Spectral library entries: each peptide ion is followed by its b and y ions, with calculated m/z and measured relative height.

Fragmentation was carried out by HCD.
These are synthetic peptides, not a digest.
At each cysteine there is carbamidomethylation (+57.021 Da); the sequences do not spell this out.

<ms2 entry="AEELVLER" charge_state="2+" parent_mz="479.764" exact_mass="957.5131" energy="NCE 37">
<m_z>175.119 201.087 258.661 304.162 330.130 417.246 443.214 516.314 629.398 758.441 887.483</m_z>
<rel>62 100 2 23 28 77 3 87 72 96 6</rel>
<annotation>"y1+" "b2+" "y4++" "y2+" "b3+" "y3+" "b4+" "y4+" "y5+" "y6+" "y7+"</annotation>
</ms2>

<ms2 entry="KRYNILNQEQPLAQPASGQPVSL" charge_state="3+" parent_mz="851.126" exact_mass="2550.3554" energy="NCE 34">
<m_z>132.102 219.134 415.255 580.315 644.344 675.394 749.412 784.931 788.478 848.960 855.457 902.521 933.005 1005.032 1069.061 1287.680</m_z>
<rel>29 100 56 13 44 9 15 28 13 70 8 8 8 12 22 19</rel>
<annotation>"y1+" "y2+" "y4+" "b9++" "b10++" "b5+" "b12++" "b13++" "b6+" "b14++" "y9+" "b7+" "b16++" "b18++" "b19++" "b10+"</annotation>
</ms2>

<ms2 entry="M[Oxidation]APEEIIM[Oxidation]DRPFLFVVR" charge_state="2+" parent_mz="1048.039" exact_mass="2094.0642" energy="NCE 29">
<m_z>175.119 274.187 517.319 574.218 687.302 761.434 800.386 825.955 877.529 939.003 974.522 1033.630 1062.448</m_z>
<rel>73 6 93 12 20 40 20 41 64 26 19 100 33</rel>
<annotation>"y1+" "y2+" "y8++" "b5+" "b6+" "y12++" "b7+" "y13++" "y7+" "y15++" "y16++" "y8+" "b9+"</annotation>
</ms2>

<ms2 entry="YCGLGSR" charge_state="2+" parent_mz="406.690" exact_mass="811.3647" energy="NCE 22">
<m_z>175.119 262.151 319.172 324.101 325.158 381.123 432.257 489.278 494.207 649.309</m_z>
<rel>1 1 12 28 12 5 5 100 1 31</rel>
<annotation>"y1+" "y2+" "y3+" "b2+" "y6++" "b3+" "y4+" "y5+" "b4+" "y6+"</annotation>
</ms2>